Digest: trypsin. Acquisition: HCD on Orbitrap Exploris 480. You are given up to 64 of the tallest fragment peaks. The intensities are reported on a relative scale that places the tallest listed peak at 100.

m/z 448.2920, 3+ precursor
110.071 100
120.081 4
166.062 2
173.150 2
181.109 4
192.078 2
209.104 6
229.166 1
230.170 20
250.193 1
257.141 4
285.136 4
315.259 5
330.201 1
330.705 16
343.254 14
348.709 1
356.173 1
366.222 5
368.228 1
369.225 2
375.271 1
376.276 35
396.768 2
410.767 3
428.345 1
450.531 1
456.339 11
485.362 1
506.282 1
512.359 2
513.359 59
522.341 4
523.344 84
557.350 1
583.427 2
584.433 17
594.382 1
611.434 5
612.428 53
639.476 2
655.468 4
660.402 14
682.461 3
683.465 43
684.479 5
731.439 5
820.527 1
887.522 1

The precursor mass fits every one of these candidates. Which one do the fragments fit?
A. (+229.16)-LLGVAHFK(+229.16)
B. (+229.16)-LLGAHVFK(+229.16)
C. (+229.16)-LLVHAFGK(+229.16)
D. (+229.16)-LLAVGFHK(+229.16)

Selected: A, (+229.16)-LLGVAHFK(+229.16). Compare the matched b and y ions: 14 for A, 8 for B, 4 for C and 7 for D.

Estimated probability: 0.99
Assigned peaks: 376.276: y1, 523.344: y2, 660.402: y3, 330.705: y3²⁺, 731.439: y4, 366.222: y4²⁺, 887.522: y6, 343.254: b1, 456.339: b2, 513.359: b3, 612.428: b4, 683.465: b5, 820.527: b6, 410.767: b6²⁺, 315.259: a1, 428.345: a2, 485.362: a3, 584.433: a4, 655.468: a5, 181.109: internal AH-CO, 209.104: internal AH, 257.141: internal HF-CO, 285.136: internal HF, 356.173: internal AHF, 110.071: Imm-H, 120.081: Imm-F, 230.170: whole tag